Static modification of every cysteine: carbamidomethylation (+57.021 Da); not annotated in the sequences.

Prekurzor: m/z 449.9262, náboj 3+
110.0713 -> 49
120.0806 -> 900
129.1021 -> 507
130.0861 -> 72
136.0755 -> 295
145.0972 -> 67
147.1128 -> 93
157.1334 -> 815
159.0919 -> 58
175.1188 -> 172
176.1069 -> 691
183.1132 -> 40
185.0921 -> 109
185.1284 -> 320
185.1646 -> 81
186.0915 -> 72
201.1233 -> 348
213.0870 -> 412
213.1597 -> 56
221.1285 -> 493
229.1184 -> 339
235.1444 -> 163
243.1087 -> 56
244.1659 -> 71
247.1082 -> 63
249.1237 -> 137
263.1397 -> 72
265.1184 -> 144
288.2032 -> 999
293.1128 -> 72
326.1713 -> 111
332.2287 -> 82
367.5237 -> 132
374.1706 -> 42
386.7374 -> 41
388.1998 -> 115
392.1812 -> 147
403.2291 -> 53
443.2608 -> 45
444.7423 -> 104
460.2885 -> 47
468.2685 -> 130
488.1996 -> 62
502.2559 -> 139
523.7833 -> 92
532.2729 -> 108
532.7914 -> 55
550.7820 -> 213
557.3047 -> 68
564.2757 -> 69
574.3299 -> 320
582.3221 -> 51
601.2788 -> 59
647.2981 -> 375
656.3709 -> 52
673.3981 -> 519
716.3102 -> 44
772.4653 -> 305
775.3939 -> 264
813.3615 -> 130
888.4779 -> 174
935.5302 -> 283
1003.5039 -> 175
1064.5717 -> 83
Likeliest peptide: ALVEYVVNQGKK
Estimated confidence: very high
Mods: none
Monoisotopic mass: 1346.7558 Da
Precursor mass error: +0.7 ppm
Bonds covered: 9 of 11
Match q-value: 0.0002
Measured neutral mass: 1346.757 Da
Identified fragments:
110.0713 -> 49 (n/a)
120.0806 -> 900 (n/a)
129.1021 -> 507 (y(1)-18)
130.0861 -> 72 (y(1)-17)
136.0755 -> 295 (immonium Y)
145.0972 -> 67 (n/a)
147.1128 -> 93 (y(1))
157.1334 -> 815 (a(2))
159.0919 -> 58 (n/a)
175.1188 -> 172 (n/a)
176.1069 -> 691 (n/a)
183.1132 -> 40 (n/a)
185.0921 -> 109 (n/a)
185.1284 -> 320 (b(2))
185.1646 -> 81 (n/a)
186.0915 -> 72 (n/a)
201.1233 -> 348 (n/a)
213.0870 -> 412 (n/a)
213.1597 -> 56 (n/a)
221.1285 -> 493 (n/a)
229.1184 -> 339 (n/a)
235.1444 -> 163 (n/a)
243.1087 -> 56 (n/a)
244.1659 -> 71 (n/a)
247.1082 -> 63 (n/a)
249.1237 -> 137 (n/a)
263.1397 -> 72 (n/a)
265.1184 -> 144 (n/a)
288.2032 -> 999 (n/a)
293.1128 -> 72 (n/a)
326.1713 -> 111 (n/a)
332.2287 -> 82 (y(3))
367.5237 -> 132 (n/a)
374.1706 -> 42 (int VEY-18)
386.7374 -> 41 (y(7)(2+))
388.1998 -> 115 (n/a)
392.1812 -> 147 (int VEY)
403.2291 -> 53 (n/a)
443.2608 -> 45 (y(4)-17)
444.7423 -> 104 (n/a)
460.2885 -> 47 (y(4))
468.2685 -> 130 (y(8)(2+))
488.1996 -> 62 (n/a)
502.2559 -> 139 (n/a)
523.7833 -> 92 (y(9)-18(2+))
532.2729 -> 108 (n/a)
532.7914 -> 55 (y(9)(2+))
550.7820 -> 213 (n/a)
557.3047 -> 68 (y(5)-17)
564.2757 -> 69 (n/a)
574.3299 -> 320 (y(5))
582.3221 -> 51 (y(10)(2+))
601.2788 -> 59 (n/a)
647.2981 -> 375 (n/a)
656.3709 -> 52 (y(6)-17)
673.3981 -> 519 (y(6))
716.3102 -> 44 (n/a)
772.4653 -> 305 (y(7))
775.3939 -> 264 (n/a)
813.3615 -> 130 (n/a)
888.4779 -> 174 (b(8))
935.5302 -> 283 (y(8))
1003.5039 -> 175 (n/a)
1064.5717 -> 83 (y(9))
Apparently also in the isolation window: FTPDLKDEDIR/3 at m/z 450.23, with y(1) 175.12, b(2) 249.12, y(2) 288.20, y(3) 403.23, y(4) 532.27, y(5) 647.30, y(6) 775.39, y(8) 1003.50

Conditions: Protease: trypsin. The instrument in this experiment was Orbitrap Exploris 480; ions were fragmented by HCD.